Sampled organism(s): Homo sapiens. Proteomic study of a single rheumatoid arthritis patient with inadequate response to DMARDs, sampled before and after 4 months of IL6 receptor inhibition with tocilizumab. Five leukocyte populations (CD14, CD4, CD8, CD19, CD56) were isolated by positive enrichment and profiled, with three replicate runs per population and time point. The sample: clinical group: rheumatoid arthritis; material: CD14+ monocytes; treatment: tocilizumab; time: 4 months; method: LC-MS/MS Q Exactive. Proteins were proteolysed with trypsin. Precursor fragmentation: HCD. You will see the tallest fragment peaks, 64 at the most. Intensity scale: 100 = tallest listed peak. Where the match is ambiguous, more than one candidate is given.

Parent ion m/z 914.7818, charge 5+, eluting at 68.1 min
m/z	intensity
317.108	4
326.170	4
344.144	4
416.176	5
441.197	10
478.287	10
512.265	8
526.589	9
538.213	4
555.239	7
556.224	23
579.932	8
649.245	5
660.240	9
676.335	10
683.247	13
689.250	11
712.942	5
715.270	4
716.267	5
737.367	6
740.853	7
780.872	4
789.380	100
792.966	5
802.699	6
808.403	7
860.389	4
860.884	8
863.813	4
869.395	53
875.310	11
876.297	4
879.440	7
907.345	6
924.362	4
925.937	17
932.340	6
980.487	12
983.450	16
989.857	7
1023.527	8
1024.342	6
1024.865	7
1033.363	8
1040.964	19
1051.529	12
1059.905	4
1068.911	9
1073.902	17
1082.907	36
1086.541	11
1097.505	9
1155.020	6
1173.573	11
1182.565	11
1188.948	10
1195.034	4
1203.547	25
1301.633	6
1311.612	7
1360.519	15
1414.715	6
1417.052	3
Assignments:
int. PDI 326.170
int. DID 344.144
int. PDID 441.197
y3 478.287
y8^2 512.265
y13^3 526.589
int. PENVD 555.239
int. PDIDD 556.224
y14^3 579.932
b18^3 660.240
y11^2 676.335
b19^3 689.250
y12^2 740.853
y13-NH3^2 780.872
y13^2 789.380
b22^3 792.966
y20^3 802.699
y14-H2O^2 860.389
y14-NH3^2 860.884
b16^2 863.813
y14^2 869.395
b9 875.310
b25^3 907.345
y15^2 925.937
b17^2 932.340
y16^2 983.450
b18^2 989.857
y8 1023.527
b19-NH3^2 1024.865
b19^2 1033.363
y17^2 1040.964
b20-H2O^2 1073.902
b20^2 1082.907
y18^2 1097.505
y19^2 1155.020
b22^2 1188.948
y20-NH3^2 1195.034
y20^2 1203.547
b25^2 1360.519
b26^2 1417.052
Peptide: DSDGDGRGDAC(cam)KDDFDHDSVPDIDDIC(cam)PENVDISETDFRR
How sure: 0.90
Other possibilities: none close
Modifications: carbamidomethylation on C11 and carbamidomethylation on C27
Elemental formula: C184H277N55O78S2
Calculated mass: 4568.8841 Da
Mass error: -2.5 ppm
Explained intensity: 76%
Bond coverage: 17 of 39
Protein match: Thrombospondin-1 (THBS1, P07996)
Observed mass: 4568.873 Da
Order not fixed by the main ion series: D1-D9, A10-D16, N30-D32, I33-D37, F38-R40